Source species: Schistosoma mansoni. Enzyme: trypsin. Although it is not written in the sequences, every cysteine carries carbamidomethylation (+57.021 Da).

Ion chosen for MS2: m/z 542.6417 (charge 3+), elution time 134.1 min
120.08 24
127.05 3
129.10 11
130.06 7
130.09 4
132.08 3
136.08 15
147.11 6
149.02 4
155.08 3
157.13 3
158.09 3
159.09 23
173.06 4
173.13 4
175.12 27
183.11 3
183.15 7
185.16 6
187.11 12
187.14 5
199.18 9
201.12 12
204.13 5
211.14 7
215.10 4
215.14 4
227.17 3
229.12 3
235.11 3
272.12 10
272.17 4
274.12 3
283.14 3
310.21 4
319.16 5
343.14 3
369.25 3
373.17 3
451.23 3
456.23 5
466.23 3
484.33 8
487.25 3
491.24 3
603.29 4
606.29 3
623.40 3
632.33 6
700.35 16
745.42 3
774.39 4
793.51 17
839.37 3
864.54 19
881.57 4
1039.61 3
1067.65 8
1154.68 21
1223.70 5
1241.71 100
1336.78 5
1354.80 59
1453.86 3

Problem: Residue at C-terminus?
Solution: Arginine (R)

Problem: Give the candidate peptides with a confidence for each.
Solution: GDVLSSWAGIRPLVR
P(correct): 99%

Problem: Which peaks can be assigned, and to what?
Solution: 158.09 y1-NH3; 159.09 imm(W); 173.06 b2; 173.13 int(LS-CO); 175.12 y1; 183.11 int(LS-H2O); 183.15 int(PL-CO); 187.11 int(DV-CO); 201.12 int(LS); 211.14 int(PL); 215.10 int(DV); 272.12 b3; 274.12 int(SW); 310.21 int(PLV); 484.33 y4; 623.40 y5-NH3; 793.51 y7-NH3; 864.54 y8-NH3; 881.57 y8; 1067.65 y9; 1154.68 y10; 1223.70 y11-H2O; 1241.71 y11; 1336.78 y12-H2O; 1354.80 y12; 1453.86 y13

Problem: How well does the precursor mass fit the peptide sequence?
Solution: The deviation from the calculated m/z of 542.6423 is -1.0 ppm.